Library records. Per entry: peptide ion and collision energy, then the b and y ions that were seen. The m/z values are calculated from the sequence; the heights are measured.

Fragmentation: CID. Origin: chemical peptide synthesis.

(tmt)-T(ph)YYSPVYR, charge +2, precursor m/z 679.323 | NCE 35
338.182:5 y(2)
411.184:21 b(1)
474.235:1 y(7)++
534.303:42 y(4)
574.248:3 b(2)
621.336:100 y(5)
737.311:18 b(3)
784.399:22 y(6)
824.343:4 b(4)
921.396:1 b(5)
947.462:66 y(7)
1020.464:10 b(6)
1183.527:7 b(7)

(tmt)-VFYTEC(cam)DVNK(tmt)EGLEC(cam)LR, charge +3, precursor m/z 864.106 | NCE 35
329.239:20 b(1)
345.684:2 y(5)++
448.234:20 y(3)
476.307:18 b(2)
577.276:7 y(4)
639.370:18 b(3)
674.366:22 y(9)++
690.360:4 y(5)
740.418:16 b(4)
747.382:49 y(6)
781.414:11 y(11)++
869.461:13 b(5)
876.424:11 y(7)
922.469:33 b(11)++
925.951:7 y(13)++
950.979:13 b(12)++
976.474:24 y(14)++
1007.521:20 b(13)++
1029.491:7 b(6)
1058.006:24 y(15)++
1072.043:51 b(14)++
1131.540:100 y(16)++
1144.518:76 b(7)
1152.058:18 b(15)++
1208.600:47 b(16)++
1233.682:4 y(8)
1243.587:7 b(8)
1347.725:4 y(9)
1357.630:4 b(9)
1446.794:4 y(10)

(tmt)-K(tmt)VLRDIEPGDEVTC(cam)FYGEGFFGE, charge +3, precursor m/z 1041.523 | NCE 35
352.150:8 y(3)
478.344:3 b(4)++
499.219:3 y(4)
535.858:9 b(5)++
556.240:4 y(5)
587.428:6 b(1)
592.400:7 b(6)++
656.921:56 b(7)++
685.283:2 y(6)
686.497:6 b(2)
733.958:6 b(9)++
742.304:18 y(7)
791.472:66 b(10)++
799.581:11 b(3)
855.993:33 b(11)++
905.368:49 y(8)
955.682:16 b(4)
1052.436:3 y(9)
1070.709:6 b(5)
1109.601:44 b(15)++
1183.793:2 b(6)
1191.132:100 b(16)++
1212.467:21 y(10)
1219.643:26 b(17)++
1268.570:3 y(22)++
1284.164:32 b(18)++
1312.835:46 b(7)
1313.514:26 y(11)
1386.209:61 b(20)++
1409.888:2 b(8)
1412.583:7 y(12)
1459.744:11 b(21)++
1488.254:2 b(22)++
1541.625:9 y(13)
1581.937:3 b(10)
1810.726:8 y(16)
1939.769:1 y(17)

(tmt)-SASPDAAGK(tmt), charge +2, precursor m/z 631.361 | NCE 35
288.189:2 y(4)++
317.202:10 b(1)
376.276:15 y(1)
388.239:19 b(2)
433.297:19 y(2)
473.264:3 y(8)++
475.271:47 b(3)
504.334:17 y(3)
572.324:1 b(4)
575.371:100 y(4)
687.351:88 b(5)
690.398:5 y(5)
758.388:10 b(6)
787.451:63 y(6)
829.425:12 b(7)
874.483:20 y(7)
886.447:8 b(8)
945.520:15 y(8)

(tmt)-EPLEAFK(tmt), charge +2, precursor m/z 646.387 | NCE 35
359.213:42 b(1)
376.276:9 y(1)
456.266:2 b(2)
467.284:3 y(6)++
523.344:12 y(2)
569.350:6 b(3)
594.381:25 y(3)
698.392:17 b(4)
723.424:12 y(4)
769.429:8 b(5)
836.508:4 y(5)
916.498:6 b(6)
933.561:100 y(6)

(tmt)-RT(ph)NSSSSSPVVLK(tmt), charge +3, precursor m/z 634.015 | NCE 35
284.146:4 b(2)++
341.168:5 b(3)++
344.252:2 y(4)++
376.276:59 y(1)
384.684:9 b(4)++
386.271:1 b(1)
392.778:26 y(5)++
428.200:4 b(5)++
436.294:4 y(6)++
471.716:7 b(6)++
489.360:87 y(2)
515.232:4 b(7)++
523.326:4 y(8)++
558.748:19 b(8)++
566.842:1 y(9)++
567.285:3 b(2)
588.428:84 y(3)
607.274:17 b(9)++
610.358:11 y(10)++
656.808:62 b(10)++
667.380:2 y(11)++
681.328:2 b(3)
687.497:20 y(4)
706.343:79 b(11)++
762.885:47 b(12)++
768.360:1 b(4)
784.549:100 y(5)
855.392:2 b(5)
871.581:15 y(6)
942.424:1 b(6)
958.613:7 y(7)
1029.456:1 b(7)
1045.646:6 y(8)
1116.488:5 b(8)
1132.677:4 y(9)

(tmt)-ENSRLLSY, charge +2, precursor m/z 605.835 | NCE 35
182.081:6 y(1)
269.113:22 y(2)
359.213:14 b(1)
382.197:2 y(3)
415.240:50 b(5)++
471.782:100 b(6)++
473.256:3 b(2)
495.281:1 y(4)
515.298:87 b(7)++
560.288:2 b(3)
716.389:4 b(4)
829.473:30 b(5)
942.557:33 b(6)
1029.589:7 b(7)